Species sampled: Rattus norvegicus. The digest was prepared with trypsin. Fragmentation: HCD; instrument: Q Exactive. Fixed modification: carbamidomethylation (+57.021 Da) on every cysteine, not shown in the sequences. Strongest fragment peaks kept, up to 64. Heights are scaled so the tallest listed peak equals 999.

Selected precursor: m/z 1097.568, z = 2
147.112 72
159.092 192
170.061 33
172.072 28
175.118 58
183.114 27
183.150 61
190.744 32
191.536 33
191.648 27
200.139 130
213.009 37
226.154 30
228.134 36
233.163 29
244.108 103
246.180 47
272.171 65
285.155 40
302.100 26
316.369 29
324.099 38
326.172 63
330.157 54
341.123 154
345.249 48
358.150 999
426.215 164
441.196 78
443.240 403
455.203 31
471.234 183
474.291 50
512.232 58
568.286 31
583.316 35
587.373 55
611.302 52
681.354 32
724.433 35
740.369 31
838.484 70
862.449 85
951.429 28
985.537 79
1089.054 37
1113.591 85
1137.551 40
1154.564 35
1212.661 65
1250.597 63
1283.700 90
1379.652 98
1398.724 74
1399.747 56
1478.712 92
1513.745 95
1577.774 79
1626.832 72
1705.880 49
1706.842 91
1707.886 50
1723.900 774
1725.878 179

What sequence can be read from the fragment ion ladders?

A precursor at m/z 1097.568 with charge 2+ means a neutral mass of 2193.121 Da.

From a start of water plus a proton (19.018), the y ions read from the C-terminal end:
y1 147.112: +128.094 = K
y2 246.180: +99.068 = V
y3 345.249: +99.069 = V
y4 474.291: +129.042 = E
y5 587.373: +113.082 = L/I
y6 724.433: +137.060 = H
y7 838.484: +114.051 = N
y8 985.537: +147.053 = F
y9 1113.591: +128.054 = Q
y10 1212.661: +99.070 = V
y11 1283.700: +71.039 = A
y12 1398.724: +115.024 = D
y13 1513.745: +115.021 = D
y14 1626.832: +113.087 = L/I
y15 1723.900: +97.068 = P
Delta mass, final y ion to intact peptide (MH+): 470.23 = a stretch that the mass alone does not identify

b series, reading in from the N-terminus, initial value a proton (1.007):
b2 244.108: +243.101 = a gap consistent with D + Q, or E + N, or G + W
b3 358.150: +114.042 = N
b4 471.234: +113.084 = L/I
b5 568.286: +97.052 = P

These steps get as far as [243.101 Da]NLPLDDAVQFNHLEVVK, leaving the gaps open. Leu and Ile weigh the same, so both are written L.

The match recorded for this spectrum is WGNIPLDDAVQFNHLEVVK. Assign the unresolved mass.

- WG: calculated 243.101, observed 243.101
Calculated mass 2193.122 Da; observed 2193.121 Da.

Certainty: 0.99
Peak annotations: 147.11 y(1), 159.09 imm(W), 172.07 internal-GN, 200.14 internal-NI-CO, 228.13 internal-NI, 244.11 b(2), 246.18 y(2), 285.16 internal-GNI, 326.17 internal-PLD, 330.16 a(3), 341.12 b(3)-NH3, 345.25 y(3), 358.15 b(3), 441.20 internal-PLDD, 443.24 a(4), 471.23 b(4), 474.29 y(4), 512.23 internal-PLDDA, 568.29 b(5), 587.37 y(5), 611.30 internal-PLDDAV, 724.43 y(6), 838.48 y(7), 862.45 y(15)²⁺, 985.54 y(8), 1089.05 prec-NH3²⁺, 1113.59 y(9), 1212.66 y(10), 1283.70 y(11), 1398.72 y(12), 1513.75 y(13), 1626.83 y(14), 1705.88 y(15)-H2O, 1706.84 y(15)-NH3, 1723.90 y(15)